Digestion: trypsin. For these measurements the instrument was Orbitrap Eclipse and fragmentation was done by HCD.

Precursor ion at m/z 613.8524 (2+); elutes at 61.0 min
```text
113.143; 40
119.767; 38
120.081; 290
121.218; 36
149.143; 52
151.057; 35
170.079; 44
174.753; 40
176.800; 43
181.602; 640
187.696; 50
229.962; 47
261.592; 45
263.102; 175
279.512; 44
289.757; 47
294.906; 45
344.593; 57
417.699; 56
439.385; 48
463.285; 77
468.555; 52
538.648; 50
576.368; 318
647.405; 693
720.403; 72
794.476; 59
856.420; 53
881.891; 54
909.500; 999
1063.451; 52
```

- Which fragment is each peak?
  [(463.285, "b2 +[TMTpro]-AS"), (576.368, "b3 +L"), (647.405, "b4 +A"), (794.476, "b5 +F"), (909.500, "b6 +D"), (263.102, "int. FD"), (120.081, "F immonium")]

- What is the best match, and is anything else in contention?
  [TMTpro]-ASLAFDLVS (highly likely, 95%)

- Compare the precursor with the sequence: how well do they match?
  Against the calculated m/z of 613.8512, the error is +1.9 ppm.

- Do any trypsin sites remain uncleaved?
  Zero.

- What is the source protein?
  Transmembrane anterior posterior transformation protein 1 (Tapt1, Q4VBD2), residues 373 to 381.